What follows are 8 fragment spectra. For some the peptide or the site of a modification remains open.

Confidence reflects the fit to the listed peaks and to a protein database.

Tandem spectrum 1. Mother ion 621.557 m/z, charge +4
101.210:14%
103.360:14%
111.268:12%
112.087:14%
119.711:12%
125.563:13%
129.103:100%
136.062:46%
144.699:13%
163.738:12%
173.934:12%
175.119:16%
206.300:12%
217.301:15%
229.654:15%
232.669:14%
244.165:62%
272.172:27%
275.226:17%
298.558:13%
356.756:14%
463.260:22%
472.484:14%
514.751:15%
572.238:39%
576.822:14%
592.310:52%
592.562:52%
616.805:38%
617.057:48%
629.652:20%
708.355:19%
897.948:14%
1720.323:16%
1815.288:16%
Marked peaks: none
Shortlist: unknown

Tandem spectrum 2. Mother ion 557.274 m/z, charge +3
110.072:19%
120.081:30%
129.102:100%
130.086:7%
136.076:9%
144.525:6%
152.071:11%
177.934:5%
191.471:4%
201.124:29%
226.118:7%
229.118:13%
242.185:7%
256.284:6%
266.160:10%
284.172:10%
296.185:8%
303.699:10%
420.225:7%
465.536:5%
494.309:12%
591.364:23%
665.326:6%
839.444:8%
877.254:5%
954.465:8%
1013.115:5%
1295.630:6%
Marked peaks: none
Shortlist: none found

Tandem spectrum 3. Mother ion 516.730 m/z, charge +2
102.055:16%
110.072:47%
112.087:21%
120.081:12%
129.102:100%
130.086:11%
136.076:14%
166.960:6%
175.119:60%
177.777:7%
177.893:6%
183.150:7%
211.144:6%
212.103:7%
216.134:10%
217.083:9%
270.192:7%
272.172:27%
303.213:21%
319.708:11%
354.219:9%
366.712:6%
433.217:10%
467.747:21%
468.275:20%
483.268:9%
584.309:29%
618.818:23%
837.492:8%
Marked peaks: none
Shortlist: unassigned

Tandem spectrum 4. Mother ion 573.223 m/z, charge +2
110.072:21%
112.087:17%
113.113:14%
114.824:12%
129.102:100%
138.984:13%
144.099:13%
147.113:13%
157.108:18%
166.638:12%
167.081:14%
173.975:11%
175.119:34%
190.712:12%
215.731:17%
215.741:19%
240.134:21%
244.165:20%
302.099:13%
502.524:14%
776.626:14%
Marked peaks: none
Shortlist: none found

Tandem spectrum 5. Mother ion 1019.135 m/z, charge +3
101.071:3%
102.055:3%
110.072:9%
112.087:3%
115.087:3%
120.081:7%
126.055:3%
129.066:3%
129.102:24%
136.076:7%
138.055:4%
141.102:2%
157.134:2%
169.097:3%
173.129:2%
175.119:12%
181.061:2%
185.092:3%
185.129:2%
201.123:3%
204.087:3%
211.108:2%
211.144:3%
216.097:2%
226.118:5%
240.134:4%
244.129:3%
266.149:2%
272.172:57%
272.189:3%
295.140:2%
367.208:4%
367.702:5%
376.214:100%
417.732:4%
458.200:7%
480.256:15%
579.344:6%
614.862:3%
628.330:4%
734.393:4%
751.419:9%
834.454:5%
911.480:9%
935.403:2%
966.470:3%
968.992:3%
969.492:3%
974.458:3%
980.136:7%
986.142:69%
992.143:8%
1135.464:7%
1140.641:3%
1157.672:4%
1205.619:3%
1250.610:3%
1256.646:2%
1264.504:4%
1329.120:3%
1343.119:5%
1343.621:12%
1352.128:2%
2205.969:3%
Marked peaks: none
Shortlist: no peptide assigned

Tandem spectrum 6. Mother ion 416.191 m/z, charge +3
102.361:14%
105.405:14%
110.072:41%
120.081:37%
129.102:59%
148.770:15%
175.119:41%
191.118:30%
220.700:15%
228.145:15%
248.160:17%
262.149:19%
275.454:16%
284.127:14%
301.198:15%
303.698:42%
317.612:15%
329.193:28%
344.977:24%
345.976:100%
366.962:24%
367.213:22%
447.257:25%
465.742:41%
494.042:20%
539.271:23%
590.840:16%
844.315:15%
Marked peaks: none
Shortlist: no confident match

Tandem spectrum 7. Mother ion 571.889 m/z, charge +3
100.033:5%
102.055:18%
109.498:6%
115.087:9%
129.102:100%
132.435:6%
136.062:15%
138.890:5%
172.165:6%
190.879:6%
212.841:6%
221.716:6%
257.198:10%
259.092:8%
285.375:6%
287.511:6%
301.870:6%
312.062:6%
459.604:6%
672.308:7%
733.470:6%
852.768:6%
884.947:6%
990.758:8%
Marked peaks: none
Shortlist: no reliable match

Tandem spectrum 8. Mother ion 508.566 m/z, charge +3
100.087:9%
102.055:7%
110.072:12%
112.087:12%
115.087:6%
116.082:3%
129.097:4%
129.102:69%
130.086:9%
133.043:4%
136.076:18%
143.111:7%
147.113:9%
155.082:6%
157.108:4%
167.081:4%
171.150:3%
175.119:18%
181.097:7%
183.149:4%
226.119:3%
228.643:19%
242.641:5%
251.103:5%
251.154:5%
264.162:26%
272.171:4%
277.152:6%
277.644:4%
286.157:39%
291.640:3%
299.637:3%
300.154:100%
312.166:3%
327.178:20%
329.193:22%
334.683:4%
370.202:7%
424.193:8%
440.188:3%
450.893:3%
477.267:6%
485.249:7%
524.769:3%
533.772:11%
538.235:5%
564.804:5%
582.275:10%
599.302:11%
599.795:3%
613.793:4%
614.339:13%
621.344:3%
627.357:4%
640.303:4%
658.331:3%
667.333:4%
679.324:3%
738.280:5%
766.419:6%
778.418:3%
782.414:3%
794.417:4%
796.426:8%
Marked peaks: none
Shortlist: unidentified

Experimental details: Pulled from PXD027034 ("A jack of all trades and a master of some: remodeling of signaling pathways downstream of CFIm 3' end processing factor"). The origin of the sample is Homo sapiens. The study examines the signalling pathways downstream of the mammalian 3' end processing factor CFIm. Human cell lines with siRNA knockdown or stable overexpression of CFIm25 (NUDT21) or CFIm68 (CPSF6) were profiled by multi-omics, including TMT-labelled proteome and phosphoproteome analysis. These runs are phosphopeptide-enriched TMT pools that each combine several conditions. For these measurements the instrument was Q Exactive HF.